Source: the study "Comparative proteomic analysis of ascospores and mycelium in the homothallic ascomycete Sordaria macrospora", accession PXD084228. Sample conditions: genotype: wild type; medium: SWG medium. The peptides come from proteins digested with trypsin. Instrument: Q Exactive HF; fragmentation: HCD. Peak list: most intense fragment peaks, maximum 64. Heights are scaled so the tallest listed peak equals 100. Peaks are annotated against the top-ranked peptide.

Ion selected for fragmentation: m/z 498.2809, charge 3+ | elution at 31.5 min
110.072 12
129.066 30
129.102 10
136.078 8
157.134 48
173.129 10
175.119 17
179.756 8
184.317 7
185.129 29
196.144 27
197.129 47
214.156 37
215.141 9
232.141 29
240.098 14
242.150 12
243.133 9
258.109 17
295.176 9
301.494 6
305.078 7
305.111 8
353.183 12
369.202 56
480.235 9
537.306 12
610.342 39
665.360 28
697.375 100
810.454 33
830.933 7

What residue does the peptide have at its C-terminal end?
Arginine, written R.

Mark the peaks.
y1 (175.119); y2 (232.141); y3 (369.202); y5 (610.342); y6 (697.375); y7 (810.454); b2 (242.150); y4-NH3 (480.235); b3-H2O (295.176); b5-H2O (537.306); b6-H2O (665.360); a2 (214.156); internal-LA-CO (157.134); internal-LA (185.129); internal-LE-CO (215.141); internal-EQ-H2O (240.098); internal-LE (243.133); internal-EQ (258.109); imm. H (110.072)

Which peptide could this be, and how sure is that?
QLALEQLSIQHGR, 99%

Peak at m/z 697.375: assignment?
Identity of m/z 697.375: y6 - the last 6 residues (SIQHGR), charge 1+.

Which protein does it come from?
K Homology domain-containing protein (SMACR_06322, A0A8S9A2Y0), residues 385 to 397.

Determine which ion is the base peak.
The ion at m/z 697.375 is y6, corresponding to the last 6 residues (SIQHGR), charge 1+.